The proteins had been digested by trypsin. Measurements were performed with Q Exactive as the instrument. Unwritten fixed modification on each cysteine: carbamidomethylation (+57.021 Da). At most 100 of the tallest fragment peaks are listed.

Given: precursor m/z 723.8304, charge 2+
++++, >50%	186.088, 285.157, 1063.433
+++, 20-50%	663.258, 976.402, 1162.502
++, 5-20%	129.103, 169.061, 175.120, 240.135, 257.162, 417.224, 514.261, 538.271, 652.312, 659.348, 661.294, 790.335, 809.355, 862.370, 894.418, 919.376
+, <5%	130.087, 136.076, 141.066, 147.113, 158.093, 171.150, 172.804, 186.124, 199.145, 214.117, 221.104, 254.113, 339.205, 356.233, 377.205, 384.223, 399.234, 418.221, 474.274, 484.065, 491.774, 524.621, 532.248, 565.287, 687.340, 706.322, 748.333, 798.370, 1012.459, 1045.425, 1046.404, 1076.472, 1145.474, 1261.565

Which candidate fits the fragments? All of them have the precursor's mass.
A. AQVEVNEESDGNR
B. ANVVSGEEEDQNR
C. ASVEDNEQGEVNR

B, i.e. ANVVSGEEEDQNR. b and y ions matched: 1 for A, 13 for B and 1 for C.

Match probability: 99%
Peak assignments: y9 1063.43, b2 186.09, b3 285.16, y10 1162.50, y8 976.40, y5 661.29, y3 417.22, y1 175.12, y6 790.34, a3 257.16, b2-NH3 169.06, y7 919.38, y9-H2O 1045.43, y4 532.25, b4 384.22, y9-NH3 1046.40, a2 158.09, int(VV-CO) 171.15, y11 1261.57, int(VV) 199.15, y10-NH3 1145.47, a4 356.23